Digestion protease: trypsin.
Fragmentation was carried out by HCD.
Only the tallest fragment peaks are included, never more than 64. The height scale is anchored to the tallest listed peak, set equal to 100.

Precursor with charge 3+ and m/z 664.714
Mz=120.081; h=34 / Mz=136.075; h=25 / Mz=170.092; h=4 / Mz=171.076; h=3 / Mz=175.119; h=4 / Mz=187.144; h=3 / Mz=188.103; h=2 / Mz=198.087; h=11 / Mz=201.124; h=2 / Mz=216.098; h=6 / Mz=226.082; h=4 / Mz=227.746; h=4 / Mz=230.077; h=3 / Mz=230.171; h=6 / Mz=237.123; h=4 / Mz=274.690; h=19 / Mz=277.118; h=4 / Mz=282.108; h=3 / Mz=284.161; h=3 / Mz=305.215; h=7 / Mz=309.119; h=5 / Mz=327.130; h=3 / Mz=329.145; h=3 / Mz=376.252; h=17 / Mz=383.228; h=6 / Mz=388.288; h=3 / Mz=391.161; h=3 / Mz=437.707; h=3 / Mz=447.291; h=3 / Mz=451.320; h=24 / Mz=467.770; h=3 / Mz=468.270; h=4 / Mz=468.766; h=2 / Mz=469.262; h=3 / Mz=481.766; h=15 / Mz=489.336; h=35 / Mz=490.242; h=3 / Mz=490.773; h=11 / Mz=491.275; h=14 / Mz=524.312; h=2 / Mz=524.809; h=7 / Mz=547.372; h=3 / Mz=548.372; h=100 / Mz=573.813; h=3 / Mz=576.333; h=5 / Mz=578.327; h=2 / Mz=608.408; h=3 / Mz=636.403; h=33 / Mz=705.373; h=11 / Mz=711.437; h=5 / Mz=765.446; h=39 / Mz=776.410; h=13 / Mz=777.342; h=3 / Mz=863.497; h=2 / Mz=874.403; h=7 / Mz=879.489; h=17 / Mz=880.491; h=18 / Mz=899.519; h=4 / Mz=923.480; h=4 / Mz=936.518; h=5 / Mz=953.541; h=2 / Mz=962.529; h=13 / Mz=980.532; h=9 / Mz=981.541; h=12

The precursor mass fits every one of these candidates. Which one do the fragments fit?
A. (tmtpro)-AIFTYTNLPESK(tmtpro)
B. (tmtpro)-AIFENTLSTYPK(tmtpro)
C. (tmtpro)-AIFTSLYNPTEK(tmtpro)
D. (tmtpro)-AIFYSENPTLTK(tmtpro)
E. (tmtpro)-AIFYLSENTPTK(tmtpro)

B = (tmtpro)-AIFENTLSTYPK(tmtpro). The counts of b and y ions that match are 4 for A, 11 for B, 4 for C, 4 for D and 4 for E.

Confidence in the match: almost certain
Identified fragments: y_1 451.32, y_2 548.37, y_2 2+ 274.69, y_3 711.44, y_5 899.52, b_1 376.25, b_2 489.34, b_3 636.40, b_4 765.45, b_5 879.49, b_6 980.53, b_6-H2O 962.53, a_3 608.41, int(NT-CO) 188.10, int(NT-H2O) 198.09, int(LS) 201.12, int(NT) 216.10, int(FE) 277.12, int(FEN) 391.16, F immonium 120.08, Y immonium 136.08, whole tag 305.22, b_5 13C 880.49